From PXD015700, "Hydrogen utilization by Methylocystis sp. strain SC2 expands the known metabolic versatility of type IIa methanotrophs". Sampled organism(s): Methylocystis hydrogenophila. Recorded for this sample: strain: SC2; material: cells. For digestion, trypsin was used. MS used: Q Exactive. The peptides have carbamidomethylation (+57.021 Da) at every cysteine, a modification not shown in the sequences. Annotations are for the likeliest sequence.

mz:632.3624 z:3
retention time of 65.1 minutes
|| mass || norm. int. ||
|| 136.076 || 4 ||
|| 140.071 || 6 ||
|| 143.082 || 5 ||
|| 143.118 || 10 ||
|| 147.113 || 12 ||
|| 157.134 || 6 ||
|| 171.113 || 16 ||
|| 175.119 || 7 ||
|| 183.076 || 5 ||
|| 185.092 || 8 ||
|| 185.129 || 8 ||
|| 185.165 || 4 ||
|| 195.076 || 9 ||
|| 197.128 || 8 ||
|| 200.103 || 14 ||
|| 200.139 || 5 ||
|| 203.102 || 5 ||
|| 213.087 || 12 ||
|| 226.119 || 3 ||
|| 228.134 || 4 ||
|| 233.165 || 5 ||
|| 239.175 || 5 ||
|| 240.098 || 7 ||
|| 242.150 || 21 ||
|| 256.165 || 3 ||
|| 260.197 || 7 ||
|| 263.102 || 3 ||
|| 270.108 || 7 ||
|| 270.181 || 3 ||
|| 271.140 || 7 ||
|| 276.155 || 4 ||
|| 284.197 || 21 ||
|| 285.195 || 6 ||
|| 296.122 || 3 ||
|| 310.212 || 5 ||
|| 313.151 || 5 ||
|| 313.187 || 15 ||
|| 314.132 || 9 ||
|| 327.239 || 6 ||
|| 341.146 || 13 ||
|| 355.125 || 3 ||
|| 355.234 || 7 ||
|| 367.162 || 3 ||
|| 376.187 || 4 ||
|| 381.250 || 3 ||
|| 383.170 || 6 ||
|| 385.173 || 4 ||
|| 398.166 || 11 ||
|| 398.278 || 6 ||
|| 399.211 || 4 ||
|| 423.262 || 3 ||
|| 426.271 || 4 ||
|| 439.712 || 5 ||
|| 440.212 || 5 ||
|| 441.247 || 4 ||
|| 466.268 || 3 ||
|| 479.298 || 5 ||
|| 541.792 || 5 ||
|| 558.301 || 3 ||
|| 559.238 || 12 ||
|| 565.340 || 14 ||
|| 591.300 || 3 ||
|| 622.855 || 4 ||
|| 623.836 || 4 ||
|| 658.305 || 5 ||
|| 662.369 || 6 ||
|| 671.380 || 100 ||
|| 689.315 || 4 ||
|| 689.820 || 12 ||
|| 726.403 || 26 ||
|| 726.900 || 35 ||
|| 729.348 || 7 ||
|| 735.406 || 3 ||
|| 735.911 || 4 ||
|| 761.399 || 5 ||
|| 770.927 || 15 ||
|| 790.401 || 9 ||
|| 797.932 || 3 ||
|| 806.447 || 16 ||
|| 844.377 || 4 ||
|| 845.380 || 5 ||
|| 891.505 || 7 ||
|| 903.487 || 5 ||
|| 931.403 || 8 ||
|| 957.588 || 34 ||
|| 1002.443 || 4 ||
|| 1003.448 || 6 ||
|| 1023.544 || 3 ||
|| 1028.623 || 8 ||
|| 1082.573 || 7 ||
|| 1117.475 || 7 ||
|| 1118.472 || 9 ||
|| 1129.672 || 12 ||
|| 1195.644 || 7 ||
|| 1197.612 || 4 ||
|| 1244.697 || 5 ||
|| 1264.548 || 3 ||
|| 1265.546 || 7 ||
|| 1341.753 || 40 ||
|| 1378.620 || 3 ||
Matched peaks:
ion	m/z
y1	147.113
y2	260.197
y3	423.262
y8	957.588
y8^2	479.298
y9	1028.623
y10	1129.672
y10^2	565.340
y11	1244.697
y11^2	622.855
y12	1341.753
y12^2	671.380
y13^2	735.406
y14^2	770.927
y15^2	806.447
y17^2	891.505
b2	171.113
b3	284.197
b4	355.234
b5	426.271
y12-H2O^2	662.369
y13-H2O^2	726.403
y13-NH3^2	726.900
y15-NH3^2	797.932
a2	143.118
a4	327.239
a5	398.278
internal-AA	143.082
internal-LA-CO	157.134
internal-PD-CO	185.092
internal-LA	185.129
internal-AQ	200.103
internal-PD	213.087
internal-QP	226.119
internal-GLA	242.150
internal-LAA	256.165
internal-AAQ	271.140
internal-PDT-H2O	296.122
internal-GLAA	313.187
internal-PDT	314.132
internal-QPD	341.146
internal-PDTA	385.173
immonium Y	136.076
y13^2 13C	735.911
ID: LGLAAQPDTAPARPLYLK - very strong
Formula: C87H143N23O24; Bond coverage: 13 of 17; Precursor neutral mass: 1894.065 Da; Order not fixed by the main ion series: P11-L15